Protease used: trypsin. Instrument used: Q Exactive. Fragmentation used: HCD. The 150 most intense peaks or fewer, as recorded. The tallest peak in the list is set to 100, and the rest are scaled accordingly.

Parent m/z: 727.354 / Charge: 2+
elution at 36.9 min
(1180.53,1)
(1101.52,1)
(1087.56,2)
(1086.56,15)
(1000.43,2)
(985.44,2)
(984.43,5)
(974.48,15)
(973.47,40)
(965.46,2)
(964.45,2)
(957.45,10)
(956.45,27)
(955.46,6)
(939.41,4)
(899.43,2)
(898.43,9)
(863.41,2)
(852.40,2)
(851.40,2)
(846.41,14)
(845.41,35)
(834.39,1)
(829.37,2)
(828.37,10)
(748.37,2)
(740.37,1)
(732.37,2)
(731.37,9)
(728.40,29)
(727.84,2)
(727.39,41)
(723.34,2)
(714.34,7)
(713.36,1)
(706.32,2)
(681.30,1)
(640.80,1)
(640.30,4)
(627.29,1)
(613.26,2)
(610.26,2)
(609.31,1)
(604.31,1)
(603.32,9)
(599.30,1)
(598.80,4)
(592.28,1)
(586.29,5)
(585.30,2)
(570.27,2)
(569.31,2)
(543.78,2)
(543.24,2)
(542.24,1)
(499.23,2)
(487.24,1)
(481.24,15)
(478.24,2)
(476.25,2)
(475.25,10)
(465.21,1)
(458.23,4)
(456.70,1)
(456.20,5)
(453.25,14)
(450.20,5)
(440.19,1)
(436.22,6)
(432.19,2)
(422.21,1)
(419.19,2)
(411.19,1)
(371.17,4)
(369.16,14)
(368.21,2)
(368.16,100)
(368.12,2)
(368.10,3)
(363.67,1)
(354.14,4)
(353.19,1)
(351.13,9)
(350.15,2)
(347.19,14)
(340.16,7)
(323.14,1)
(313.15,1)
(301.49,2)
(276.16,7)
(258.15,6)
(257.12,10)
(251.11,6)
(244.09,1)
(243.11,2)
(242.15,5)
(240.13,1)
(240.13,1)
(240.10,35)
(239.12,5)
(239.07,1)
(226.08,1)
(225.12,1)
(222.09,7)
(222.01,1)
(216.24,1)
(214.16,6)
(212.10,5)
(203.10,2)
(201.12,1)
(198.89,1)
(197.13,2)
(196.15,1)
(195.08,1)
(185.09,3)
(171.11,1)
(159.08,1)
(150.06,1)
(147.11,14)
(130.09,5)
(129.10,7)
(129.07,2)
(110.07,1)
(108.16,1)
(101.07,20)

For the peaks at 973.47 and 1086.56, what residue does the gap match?
Delta = 113.09; match: leucine or isoleucine (L/I) (residue mass 113.08).

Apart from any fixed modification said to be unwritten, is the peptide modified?
Yes, list cyclisation to pyroglutamate on the N-terminus.

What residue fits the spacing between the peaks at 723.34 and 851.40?
They sit 128.06 apart, and that matches glutamine (Q) (residue mass 128.06).

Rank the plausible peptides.
[-17.0265]-QQQIQNQQQAEK, 99%

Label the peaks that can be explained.
101.07 immonium Q
129.10 y1-H2O
130.09 y1-NH3
147.11 y1
212.10 a2
214.16 internal QI-CO
222.09 b2-H2O
240.10 b2
242.15 internal QI
243.11 internal QN
257.12 internal QQ
258.15 y2-H2O
276.16 y2
340.16 a3
347.19 y3
350.15 b3-H2O
351.13 b3-NH3
368.16 b3
369.16 b3 13C
371.17 internal QNQ
453.25 a4
458.23 y4-NH3
475.25 y4
476.25 y4 13C
478.24 y8-H2O++
481.24 b4
487.24 y8++
499.23 internal QNQQ
543.78 y9++
585.30 y5-H2O
586.29 y5-NH3
592.28 b5-NH3
598.80 y10-H2O++
599.30 y10-H2O++ 13C
603.32 y5
609.31 b5
706.32 b6-NH3
713.36 y6-H2O
714.34 y6-NH3
723.34 b6
731.37 y6
732.37 y6 13C
845.41 y7
846.41 y7 13C
851.40 b7
852.40 b7 13C
955.46 y8-H2O
956.45 y8-NH3
957.45 y8-NH3 13C
973.47 y8
974.48 y8 13C
1086.56 y9
1087.56 y9 13C

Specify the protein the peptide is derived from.
DNA ligase 1 (LIG1, A0A8V0XK84, Gallus gallus), residues 944 to 955.